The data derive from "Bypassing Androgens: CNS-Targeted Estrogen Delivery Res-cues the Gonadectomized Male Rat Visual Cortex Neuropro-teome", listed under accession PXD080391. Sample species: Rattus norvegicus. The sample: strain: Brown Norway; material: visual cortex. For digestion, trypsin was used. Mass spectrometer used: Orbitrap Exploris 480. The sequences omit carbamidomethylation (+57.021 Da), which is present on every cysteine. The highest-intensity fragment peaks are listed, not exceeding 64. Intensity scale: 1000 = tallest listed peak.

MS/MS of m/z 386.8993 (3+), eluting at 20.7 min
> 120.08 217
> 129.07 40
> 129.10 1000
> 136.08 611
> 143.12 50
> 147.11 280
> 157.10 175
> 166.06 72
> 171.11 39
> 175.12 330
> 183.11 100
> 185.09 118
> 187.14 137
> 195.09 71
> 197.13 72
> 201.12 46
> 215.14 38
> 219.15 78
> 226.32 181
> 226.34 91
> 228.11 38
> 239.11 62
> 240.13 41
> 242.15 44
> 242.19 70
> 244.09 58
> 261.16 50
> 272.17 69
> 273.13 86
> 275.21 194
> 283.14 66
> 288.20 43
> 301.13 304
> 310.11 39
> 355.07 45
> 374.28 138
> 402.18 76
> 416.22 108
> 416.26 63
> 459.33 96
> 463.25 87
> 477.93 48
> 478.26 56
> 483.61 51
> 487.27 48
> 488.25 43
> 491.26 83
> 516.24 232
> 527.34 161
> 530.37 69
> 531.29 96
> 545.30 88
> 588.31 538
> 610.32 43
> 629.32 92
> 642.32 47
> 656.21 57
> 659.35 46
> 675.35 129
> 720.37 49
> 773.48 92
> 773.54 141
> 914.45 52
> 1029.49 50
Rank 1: TREQ(+0.98)LAALKK
Match confidence: fair
Peak labels: {"129.10": "y1-H2O", "147.11": "y1", "275.21": "y2", "459.33": "y4", "488.25": "a4", "516.24": "b4", "530.37": "y5", "629.32": "b5"}